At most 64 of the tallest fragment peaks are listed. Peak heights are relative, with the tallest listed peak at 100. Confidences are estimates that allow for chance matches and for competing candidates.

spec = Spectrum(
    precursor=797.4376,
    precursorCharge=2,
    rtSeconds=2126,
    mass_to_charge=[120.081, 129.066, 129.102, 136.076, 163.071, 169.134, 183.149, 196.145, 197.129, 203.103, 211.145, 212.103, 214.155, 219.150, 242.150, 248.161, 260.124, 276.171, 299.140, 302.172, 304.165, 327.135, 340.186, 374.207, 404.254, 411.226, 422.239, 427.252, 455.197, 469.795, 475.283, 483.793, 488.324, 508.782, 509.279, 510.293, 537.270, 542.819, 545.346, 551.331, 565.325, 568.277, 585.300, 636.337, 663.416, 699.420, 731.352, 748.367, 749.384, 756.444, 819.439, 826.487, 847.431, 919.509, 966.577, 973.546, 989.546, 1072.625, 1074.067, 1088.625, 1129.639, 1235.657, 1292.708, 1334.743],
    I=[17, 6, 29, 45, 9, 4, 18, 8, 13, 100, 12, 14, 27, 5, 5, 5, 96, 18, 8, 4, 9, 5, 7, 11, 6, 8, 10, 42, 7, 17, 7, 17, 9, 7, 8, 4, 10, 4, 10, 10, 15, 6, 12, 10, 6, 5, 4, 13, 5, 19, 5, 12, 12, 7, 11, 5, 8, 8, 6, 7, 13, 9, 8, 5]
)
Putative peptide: (cam)-VFKLPNPLYYVPS - uncertain; VFK(cam)LPNPLYYVPS - outside chance
Too few site-determining ions to place the modification firmly.
Matched peaks (top candidate): imm(F) (120.081) | a1 (129.102) | imm(Y) (136.076) | int. VP-CO (169.134) | int. LP-CO (183.149) | int. VP (197.129) | y2 (203.103) | int. LP (211.145) | int. PN (212.103) | a2 (276.171) | int. YY-CO (299.140) | y3 (302.172) | b2 (304.165) | int. YY (327.135) | int. PLY (374.207) | int. LPNP (422.239) | b7++ (427.252) | b8-NH3++ (475.283) | b8++ (483.793) | int. PLYY (537.270) | b4 (545.346) | b9++ (565.325) | int. PNPLY (585.300) | int. PLYYV (636.337) | int. PNPLYY (748.367) | b6 (756.444) | b8 (966.577) | b9 (1129.639) | b10 (1292.708)

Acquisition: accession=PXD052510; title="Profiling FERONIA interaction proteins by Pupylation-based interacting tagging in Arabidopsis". Sample species: Arabidopsis thaliana. Digest: trypsin. Instrument and fragmentation method: Orbitrap Fusion Lumos, HCD.